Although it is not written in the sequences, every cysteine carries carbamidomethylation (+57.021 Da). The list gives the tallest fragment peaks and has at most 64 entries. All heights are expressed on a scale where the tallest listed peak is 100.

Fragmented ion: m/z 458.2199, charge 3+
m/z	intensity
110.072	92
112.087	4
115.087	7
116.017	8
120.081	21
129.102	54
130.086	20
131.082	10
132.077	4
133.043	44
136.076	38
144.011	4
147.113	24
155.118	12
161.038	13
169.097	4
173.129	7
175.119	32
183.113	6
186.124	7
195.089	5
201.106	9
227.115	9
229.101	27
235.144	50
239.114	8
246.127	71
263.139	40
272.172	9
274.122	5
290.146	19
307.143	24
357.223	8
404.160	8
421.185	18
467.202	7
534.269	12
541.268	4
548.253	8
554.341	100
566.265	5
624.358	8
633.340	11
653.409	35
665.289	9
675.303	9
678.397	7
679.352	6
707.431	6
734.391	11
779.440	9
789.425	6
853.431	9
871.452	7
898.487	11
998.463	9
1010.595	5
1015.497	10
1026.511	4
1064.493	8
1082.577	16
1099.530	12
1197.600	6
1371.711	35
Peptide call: CLGGNHTVINCK, probability 0.99
Mods: only the fixed ones; Precursor mass error: -0.6 ppm; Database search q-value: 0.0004; Protein: Uncharacterized protein LOC126911644 (LOC126911644, A0A9R0DYI8); Position in protein: 362-373; Species: Spodoptera frugiperda; Measured neutral mass: 1371.638 Da; Peptide ends: one end was not made by the enzyme
What each peak is:
imm H	110.072
y1-H2O	129.102
y1-NH3	130.086
a1	133.043
y1	147.113
a2	246.127
b2	274.122
y2	307.143
y3-NH3	404.160
y3	421.185
y4	534.269
y10-H2O++	541.268
y5	633.340
y6	734.391
y7-H2O	853.431
y7	871.452
y10	1099.530

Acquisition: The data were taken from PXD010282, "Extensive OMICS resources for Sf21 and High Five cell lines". The study's record names Spodoptera frugiperda and Trichoplusia ni. Conditions of this sample: strain: Sf21; material: cells; extract: tryptic peptides, high pH reversed-phase prefractionated; method: MaxQuant Andromeda peak list, HCD FTMS. The digest was prepared with trypsin. Multiply charged fragments may be listed at their singly charged m/z, since the data were charge-deconvoluted.